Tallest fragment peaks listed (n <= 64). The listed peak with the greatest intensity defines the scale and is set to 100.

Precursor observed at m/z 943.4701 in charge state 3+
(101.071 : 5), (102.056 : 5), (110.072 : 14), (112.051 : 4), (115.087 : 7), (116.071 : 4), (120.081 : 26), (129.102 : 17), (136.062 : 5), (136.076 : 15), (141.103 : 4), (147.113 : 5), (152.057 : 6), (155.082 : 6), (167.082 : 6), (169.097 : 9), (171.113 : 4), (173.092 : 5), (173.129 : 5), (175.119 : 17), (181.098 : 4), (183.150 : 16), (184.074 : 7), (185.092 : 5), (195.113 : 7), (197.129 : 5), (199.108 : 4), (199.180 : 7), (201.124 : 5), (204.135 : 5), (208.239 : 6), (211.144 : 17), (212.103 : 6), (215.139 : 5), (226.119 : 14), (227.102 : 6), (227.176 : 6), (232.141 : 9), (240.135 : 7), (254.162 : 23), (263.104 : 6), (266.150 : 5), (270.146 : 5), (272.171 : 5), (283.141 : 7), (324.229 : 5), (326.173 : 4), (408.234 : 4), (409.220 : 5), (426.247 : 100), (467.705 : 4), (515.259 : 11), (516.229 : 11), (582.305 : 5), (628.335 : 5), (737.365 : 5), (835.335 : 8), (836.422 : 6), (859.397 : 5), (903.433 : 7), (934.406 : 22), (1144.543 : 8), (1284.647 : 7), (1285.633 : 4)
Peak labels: 175.12 y1 +R, 232.14 y2 +G, 426.25 y4 +PP, 903.43 y9, 1284.65 y13, 254.16 b2 +RP, 835.34 b7, 934.41 b8 +V, 467.71 b8^2+, 516.23 b9^2+ +P, 1144.54 b10 +L, 408.23 y4-H2O, 409.22 y4-NH3, 737.37 b7-H3PO4, 836.42 b8-H3PO4, 155.08 internal PG, 171.11 internal AV, 181.10 internal TP-H2O, 183.15 internal PL-CO, 195.11 internal PP, 197.13 internal VP, 199.11 internal TP, 199.18 internal LI-CO, 211.14 internal PL, 226.12 internal PQ, 227.18 internal LI, 263.10 internal FD, 283.14 internal PQG, 324.23 internal PLI, 101.07 imm Q, 102.06 imm E, 120.08 imm F
Possible identities: {"RPS(ph)AVEDVPLIVSTPQGVSGAFDPPGR": 0.90}
Calculated monoisotopic mass: 2827.3906 Da; Matched intensity: 65%; Organism: Neurospora crassa; Precursor neutral mass: 2827.388 Da

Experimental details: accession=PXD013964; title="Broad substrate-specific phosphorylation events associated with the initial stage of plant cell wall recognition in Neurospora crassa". Taxonomy: Neurospora crassa. Sample details: strain: FGSC 2489; genotype: wild type; medium: Vogel's salts, pre-grown on 2% sucrose; treatment: D-xylose; dose: 2 mM; time: 2 minute; extract: IMAC phosphopeptide enrichment. The sample was digested using trypsin. For these measurements the instrument was Q Exactive.